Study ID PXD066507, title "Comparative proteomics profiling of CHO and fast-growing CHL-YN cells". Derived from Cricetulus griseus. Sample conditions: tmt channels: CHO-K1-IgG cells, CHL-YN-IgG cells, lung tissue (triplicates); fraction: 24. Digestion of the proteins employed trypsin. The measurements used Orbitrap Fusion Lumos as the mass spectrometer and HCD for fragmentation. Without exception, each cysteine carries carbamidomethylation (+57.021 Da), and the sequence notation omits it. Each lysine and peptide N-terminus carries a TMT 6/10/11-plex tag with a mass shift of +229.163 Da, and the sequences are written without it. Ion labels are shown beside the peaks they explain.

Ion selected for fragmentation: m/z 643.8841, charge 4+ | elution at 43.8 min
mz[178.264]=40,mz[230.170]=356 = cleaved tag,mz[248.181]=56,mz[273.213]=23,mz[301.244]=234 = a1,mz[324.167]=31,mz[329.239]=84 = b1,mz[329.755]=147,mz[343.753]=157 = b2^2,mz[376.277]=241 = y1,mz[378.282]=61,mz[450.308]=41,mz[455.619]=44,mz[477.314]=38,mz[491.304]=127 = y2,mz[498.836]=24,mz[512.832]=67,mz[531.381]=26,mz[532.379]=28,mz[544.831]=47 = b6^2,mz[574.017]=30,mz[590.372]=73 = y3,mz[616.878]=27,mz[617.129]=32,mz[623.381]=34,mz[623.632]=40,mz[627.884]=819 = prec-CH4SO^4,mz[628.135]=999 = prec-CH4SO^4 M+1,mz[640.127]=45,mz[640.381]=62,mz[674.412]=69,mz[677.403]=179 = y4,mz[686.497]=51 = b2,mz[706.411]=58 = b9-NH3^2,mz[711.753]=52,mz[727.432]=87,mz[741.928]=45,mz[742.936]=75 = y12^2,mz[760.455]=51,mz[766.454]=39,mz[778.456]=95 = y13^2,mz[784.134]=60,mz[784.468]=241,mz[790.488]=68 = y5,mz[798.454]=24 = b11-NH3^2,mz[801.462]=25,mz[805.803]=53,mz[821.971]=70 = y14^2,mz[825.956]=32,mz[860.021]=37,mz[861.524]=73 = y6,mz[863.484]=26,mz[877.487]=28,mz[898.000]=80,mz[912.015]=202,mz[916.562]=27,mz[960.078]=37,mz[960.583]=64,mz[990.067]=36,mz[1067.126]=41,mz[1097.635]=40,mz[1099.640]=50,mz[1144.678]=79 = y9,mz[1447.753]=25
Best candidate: VKPM(+15.99)SAPSRPSVALSVDK
Reliability: 0.99
PTMs: oxidation on M4 | Formula: C105[13C]12H201N26[15N]3O32S | Precursor error: +1.8 ppm | Explained intensity: 63% | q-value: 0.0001